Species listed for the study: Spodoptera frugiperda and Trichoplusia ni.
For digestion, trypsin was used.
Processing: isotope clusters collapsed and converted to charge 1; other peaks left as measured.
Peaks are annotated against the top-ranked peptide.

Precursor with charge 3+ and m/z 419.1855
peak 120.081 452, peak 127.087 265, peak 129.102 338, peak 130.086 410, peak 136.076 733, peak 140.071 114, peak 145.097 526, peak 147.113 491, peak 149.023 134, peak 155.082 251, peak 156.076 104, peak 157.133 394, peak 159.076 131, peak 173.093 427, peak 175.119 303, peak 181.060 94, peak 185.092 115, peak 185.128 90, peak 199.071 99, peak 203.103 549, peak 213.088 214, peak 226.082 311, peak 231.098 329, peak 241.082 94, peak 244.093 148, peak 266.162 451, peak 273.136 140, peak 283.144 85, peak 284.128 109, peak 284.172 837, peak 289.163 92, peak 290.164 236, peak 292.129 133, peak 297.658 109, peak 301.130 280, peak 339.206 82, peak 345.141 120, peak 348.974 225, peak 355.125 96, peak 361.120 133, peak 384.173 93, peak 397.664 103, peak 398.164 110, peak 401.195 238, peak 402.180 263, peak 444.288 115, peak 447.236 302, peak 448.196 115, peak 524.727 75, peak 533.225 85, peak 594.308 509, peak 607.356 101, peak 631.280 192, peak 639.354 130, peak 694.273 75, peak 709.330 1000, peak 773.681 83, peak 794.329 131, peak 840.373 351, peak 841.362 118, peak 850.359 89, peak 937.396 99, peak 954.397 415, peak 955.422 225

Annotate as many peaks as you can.
147.113 (y1) | 284.172 (y2) | 447.236 (y3) | 594.308 (y4) | 297.658 (y4^2+) | 709.330 (y5) | 840.373 (y6) | 173.093 (b2) | 129.102 (y1-H2O) | 130.086 (y1-NH3) | 266.162 (y2-H2O) | 937.396 (y7-NH3) | 533.225 (y8-H2O^2+) | 155.082 (b2-H2O) | 284.128 (b3-H2O) | 398.164 (b4-H2O) | 145.097 (a2) | 203.103 (internal-TE-CO) | 213.088 (internal-TE-H2O) | 226.082 (internal-EN-H2O) | 231.098 (internal-TE) | 244.093 (internal-EN) | 273.136 (internal-YH-CO) | 301.130 (internal-YH) | 345.141 (internal-TEN) | 361.120 (internal-NMD) | 448.196 (internal-FYH) | 120.081 (immonium F) | 136.076 (immonium Y)

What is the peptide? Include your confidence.
ATENMDFYHK
Confidence: very strong
Alternatives: -

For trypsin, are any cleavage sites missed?
Missed sites: 0.

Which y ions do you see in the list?
y1, y2, y3, y4, y5 and y6.

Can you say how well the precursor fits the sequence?
We calculate m/z 419.1853, so the error is +0.6 ppm.

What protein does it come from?
Zinc finger protein 277 (LOC113497328, A0A7E5VWC7, Trichoplusia ni), residues 321 to 330.